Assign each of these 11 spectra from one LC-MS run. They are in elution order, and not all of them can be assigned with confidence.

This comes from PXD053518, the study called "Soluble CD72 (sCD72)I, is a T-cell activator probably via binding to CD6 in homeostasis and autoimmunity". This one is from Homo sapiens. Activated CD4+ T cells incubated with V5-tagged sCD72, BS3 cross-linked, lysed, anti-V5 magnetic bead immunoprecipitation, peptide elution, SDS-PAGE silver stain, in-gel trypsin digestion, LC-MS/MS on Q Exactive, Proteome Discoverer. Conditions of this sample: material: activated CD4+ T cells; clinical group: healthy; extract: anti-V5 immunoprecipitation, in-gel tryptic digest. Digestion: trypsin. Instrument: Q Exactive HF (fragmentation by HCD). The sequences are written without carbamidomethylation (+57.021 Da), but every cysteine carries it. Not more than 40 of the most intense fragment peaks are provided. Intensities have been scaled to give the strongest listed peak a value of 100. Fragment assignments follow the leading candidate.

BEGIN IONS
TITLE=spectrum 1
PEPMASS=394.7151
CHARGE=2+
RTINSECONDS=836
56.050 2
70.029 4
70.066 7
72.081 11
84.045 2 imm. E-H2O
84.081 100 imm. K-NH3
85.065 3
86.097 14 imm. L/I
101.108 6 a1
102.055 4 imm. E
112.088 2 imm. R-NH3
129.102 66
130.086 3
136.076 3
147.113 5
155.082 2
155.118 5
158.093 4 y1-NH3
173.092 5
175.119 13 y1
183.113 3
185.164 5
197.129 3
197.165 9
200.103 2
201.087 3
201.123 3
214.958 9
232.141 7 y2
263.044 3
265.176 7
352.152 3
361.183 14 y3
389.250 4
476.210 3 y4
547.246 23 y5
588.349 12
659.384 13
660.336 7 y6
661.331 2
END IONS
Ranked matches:
#1 KIADEGR | high
Protein's organism: Homo sapiens | Measured neutral mass: 787.416 Da | Residues the ladder does not order: none

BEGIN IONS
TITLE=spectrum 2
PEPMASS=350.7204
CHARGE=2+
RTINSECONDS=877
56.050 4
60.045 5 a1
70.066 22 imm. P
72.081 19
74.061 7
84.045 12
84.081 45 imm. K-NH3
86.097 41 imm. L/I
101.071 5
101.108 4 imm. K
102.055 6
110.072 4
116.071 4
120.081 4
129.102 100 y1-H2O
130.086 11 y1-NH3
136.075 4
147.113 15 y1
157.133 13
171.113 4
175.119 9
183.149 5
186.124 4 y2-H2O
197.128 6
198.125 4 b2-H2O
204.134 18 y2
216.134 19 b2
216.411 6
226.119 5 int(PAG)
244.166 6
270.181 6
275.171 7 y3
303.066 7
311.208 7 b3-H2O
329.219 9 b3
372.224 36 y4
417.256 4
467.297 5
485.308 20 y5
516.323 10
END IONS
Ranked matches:
#1 SKLPAGK | high
Protein's organism: Homo sapiens | Measured neutral mass: 699.426 Da | Residues the ladder does not order: S1-K2

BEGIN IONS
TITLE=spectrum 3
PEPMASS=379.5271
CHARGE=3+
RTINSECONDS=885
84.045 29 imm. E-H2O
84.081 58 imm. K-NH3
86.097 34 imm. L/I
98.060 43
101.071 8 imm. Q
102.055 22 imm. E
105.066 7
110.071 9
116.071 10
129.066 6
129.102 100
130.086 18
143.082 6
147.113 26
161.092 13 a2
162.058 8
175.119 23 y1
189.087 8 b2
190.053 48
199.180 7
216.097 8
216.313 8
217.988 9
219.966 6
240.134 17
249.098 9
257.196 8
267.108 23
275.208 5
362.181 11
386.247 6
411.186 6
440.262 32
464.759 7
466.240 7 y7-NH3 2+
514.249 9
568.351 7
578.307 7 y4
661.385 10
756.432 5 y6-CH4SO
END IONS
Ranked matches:
#1 TSQEIQM(ox)KR | low
#2 TSQELQM(ox)KR | low
I/L variants: identical fragment masses.
Measured neutral mass: 1135.559 Da

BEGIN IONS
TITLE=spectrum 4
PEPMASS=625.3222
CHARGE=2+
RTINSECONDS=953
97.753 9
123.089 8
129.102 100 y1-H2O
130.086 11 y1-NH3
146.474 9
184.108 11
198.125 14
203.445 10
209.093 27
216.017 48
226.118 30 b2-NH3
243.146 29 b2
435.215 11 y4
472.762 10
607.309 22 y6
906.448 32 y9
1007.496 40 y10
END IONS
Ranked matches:
#1 NKTGEITASSNK | fairly high
Protein's organism: Homo sapiens | Measured neutral mass: 1248.630 Da | Residues the ladder does not order: N1-K2, G4-I6, T7-A8, S9-K12

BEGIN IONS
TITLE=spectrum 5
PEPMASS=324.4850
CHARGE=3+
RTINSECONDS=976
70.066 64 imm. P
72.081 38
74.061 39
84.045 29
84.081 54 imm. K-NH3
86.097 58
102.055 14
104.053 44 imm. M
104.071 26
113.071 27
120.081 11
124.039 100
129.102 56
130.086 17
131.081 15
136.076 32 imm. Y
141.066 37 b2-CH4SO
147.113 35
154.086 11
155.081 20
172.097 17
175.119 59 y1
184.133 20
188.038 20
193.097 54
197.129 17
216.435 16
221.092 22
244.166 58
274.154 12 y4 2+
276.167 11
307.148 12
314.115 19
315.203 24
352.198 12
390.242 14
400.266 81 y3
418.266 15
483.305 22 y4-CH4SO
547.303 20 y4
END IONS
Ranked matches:
#1 GM(ox)GYM(ox)PKR | fairly high
Measured neutral mass: 970.433 Da | Residues the ladder does not order: G1-Y4, P6-K7

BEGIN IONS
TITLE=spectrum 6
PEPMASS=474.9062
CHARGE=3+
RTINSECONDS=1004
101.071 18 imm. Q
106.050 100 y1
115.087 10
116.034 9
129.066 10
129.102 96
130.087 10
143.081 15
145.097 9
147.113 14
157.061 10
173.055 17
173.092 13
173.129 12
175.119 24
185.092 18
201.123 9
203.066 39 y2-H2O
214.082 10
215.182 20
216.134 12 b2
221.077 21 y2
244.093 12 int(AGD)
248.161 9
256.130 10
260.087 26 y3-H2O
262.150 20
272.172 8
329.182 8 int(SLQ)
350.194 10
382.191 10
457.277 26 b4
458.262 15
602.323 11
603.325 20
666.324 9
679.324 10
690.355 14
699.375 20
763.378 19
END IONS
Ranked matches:
#1 KSLQSKETTAAGDS | fairly high
Protein's organism: Homo sapiens | Measured neutral mass: 1421.697 Da | Residues the ladder does not order: K1-S2, L3-Q4, S5-G12

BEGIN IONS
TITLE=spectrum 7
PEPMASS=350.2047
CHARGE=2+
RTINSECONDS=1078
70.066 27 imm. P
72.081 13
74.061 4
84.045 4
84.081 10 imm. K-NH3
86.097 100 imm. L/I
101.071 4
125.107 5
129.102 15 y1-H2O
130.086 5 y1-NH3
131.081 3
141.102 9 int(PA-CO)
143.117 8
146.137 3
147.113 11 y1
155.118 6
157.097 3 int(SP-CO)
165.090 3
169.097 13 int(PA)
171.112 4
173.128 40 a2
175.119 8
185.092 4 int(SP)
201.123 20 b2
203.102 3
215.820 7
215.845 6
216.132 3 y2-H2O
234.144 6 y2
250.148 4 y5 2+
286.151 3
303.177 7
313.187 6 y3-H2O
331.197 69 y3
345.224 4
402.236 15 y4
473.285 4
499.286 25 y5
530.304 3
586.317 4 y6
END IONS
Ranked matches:
#1 LSPAPSK | high
Protein's organism: Homo sapiens | Measured neutral mass: 698.395 Da | Residues the ladder does not order: none

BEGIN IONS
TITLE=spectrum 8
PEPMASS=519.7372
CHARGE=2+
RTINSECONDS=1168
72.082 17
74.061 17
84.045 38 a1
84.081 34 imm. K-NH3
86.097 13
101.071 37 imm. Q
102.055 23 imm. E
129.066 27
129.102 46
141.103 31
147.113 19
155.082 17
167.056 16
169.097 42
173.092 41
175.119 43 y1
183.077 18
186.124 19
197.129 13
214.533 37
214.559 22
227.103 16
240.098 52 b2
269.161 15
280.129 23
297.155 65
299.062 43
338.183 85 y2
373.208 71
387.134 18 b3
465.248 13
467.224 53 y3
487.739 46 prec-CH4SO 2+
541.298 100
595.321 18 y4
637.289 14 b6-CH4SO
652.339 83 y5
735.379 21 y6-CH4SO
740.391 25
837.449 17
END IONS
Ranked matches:
#1 (pyro)-QQM(ox)GKEYR | high
Protein's organism: Homo sapiens | Measured neutral mass: 1037.460 Da | Residues the ladder does not order: Q1-Q2
Likely also present: EAPAQPAPEK/2 at m/z 519.27, with 147.113 -> y1, 373.208 -> y3, 541.298 -> y5, 740.391 -> y7, 837.449 -> y8

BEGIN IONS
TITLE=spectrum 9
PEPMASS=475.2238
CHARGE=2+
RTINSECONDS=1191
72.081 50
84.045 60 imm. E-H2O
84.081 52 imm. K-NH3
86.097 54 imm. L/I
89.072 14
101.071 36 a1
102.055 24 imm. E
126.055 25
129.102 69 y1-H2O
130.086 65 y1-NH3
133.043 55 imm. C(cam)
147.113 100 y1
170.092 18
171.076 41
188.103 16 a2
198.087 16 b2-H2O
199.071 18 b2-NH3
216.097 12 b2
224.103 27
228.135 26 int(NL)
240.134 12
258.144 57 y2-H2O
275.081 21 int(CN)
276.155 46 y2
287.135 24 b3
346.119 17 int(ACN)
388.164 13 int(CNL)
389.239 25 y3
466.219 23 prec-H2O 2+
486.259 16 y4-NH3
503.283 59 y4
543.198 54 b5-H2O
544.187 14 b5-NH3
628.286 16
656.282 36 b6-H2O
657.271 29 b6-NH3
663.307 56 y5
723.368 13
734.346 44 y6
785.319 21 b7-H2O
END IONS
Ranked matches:
#1 QSACNLEK | high
Protein's organism: Homo sapiens | Measured neutral mass: 948.433 Da | Residues the ladder does not order: Q1-S2

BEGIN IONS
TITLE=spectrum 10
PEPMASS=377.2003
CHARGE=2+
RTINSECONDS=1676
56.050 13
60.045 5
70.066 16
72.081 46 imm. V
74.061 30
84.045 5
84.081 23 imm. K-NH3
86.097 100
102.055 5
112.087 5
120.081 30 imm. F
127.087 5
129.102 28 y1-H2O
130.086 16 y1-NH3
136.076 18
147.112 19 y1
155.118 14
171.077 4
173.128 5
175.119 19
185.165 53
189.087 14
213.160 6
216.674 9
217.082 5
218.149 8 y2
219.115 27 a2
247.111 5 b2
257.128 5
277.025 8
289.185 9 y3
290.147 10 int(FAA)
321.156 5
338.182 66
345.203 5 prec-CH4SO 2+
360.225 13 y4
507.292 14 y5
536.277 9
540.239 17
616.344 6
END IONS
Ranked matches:
#1 M(ox)VFAAAK | high
Protein's organism: Homo sapiens | Measured neutral mass: 752.386 Da | Residues the ladder does not order: M1-V2

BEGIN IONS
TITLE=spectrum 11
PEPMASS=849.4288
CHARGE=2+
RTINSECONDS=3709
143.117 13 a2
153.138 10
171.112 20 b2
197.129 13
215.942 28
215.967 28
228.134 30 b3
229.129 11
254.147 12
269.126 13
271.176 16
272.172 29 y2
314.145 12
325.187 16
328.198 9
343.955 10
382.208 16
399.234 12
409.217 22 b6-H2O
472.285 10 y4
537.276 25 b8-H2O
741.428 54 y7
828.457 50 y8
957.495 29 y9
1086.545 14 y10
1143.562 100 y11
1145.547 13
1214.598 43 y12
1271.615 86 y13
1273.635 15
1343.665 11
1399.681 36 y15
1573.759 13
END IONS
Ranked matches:
#1 GLGAGAGAGEESPATSLPR | high
Protein's organism: Homo sapiens | Measured neutral mass: 1696.843 Da | Residues the ladder does not order: G1-L2, G5-A6, P13-T15, S16-L17, P18-R19